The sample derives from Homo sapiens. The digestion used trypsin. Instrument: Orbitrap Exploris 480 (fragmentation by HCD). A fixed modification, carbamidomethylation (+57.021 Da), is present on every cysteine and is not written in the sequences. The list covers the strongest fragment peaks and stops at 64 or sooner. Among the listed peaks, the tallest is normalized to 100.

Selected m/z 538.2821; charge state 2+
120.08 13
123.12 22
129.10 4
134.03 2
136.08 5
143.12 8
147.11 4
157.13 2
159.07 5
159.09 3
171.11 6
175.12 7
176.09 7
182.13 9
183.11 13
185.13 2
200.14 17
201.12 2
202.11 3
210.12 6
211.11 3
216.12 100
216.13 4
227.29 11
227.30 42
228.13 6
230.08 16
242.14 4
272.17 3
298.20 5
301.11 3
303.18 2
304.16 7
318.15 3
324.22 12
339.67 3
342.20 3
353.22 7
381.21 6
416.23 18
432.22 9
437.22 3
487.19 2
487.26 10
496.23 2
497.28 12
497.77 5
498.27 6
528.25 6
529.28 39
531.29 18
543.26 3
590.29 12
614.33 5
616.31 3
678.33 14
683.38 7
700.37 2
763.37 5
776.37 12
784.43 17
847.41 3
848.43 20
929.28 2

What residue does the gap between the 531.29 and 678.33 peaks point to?
The gap is 147.04, which matches methionine (M) with oxidation, residue mass 147.04.

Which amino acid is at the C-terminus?
Arginine, symbol R.

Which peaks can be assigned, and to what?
{"y1 +R": 175.12, "y2 +E": 304.16, "y3 +Q": 432.22, "y4 +V": 531.29, "y5 +M[Oxidation]": 678.33, "y5^2": 339.67, "y7 +GL": 848.43, "b2 +QV": 228.13, "y5-CH4SO": 614.33, "y7-CH4SO": 784.43, "b2-H2O": 210.12, "b2-NH3": 211.11, "b4-NH3": 381.21, "b5-NH3": 528.25, "a2": 200.14, "precursor-H2O^2": 529.28, "GLM[Oxidation] internal": 318.15}

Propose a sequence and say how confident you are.
QVGLM[Oxidation]VQER
Reliability: confident
Probably co-isolated: DGGAWGTEQR, 2+, precursor 538.74. Ions: b3 230.08, b4 301.11, y2 303.18, b5 487.19, y5 590.29, y6 776.37, y7 847.41